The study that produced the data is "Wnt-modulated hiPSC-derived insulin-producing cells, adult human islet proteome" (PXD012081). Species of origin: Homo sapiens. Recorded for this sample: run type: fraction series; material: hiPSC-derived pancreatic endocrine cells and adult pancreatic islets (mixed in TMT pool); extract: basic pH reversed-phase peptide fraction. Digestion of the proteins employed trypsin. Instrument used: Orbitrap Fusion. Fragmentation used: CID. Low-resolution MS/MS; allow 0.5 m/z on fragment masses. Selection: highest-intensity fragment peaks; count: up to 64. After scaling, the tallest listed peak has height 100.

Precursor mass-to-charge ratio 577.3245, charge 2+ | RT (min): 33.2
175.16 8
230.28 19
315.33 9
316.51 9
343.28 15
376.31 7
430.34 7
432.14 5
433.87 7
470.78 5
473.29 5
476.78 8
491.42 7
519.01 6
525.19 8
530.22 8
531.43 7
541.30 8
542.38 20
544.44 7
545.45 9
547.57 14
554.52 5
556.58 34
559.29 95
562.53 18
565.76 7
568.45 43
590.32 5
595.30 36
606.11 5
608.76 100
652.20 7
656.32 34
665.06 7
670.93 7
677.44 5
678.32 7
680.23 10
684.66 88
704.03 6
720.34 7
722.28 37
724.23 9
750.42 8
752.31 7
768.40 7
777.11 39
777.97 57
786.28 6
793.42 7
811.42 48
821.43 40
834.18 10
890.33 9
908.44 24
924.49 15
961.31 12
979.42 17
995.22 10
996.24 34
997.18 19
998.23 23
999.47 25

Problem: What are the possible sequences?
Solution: [TMT6plex]-LSEYVSAR (near certain, 99%)

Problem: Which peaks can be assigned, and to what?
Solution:
- b3, 559.29
- y7, 811.42
- precursor-H2O(2+), 568.45
- b5, 821.43
- b4, 722.28
- y5, 595.30
- b6, 908.44
- b7, 979.42
- b1, 343.28
- a1, 315.33
- y6, 724.23
- y1, 175.16
- b3-H2O, 541.30
- b2, 430.34
- y4, 432.14

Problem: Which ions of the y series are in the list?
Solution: y1, y4, y5, y6 and y7.

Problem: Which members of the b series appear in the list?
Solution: b1, b2, b3, b4, b5, b6 and b7.

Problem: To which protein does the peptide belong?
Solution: Beta-1,4-N-acetylgalactosaminyltransferase 3 (B4GALNT3, Q6L9W6), residues 725 to 732.

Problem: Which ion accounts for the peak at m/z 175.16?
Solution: m/z 175.16 corresponds to y1, i.e. the last residue (R), charge 1+.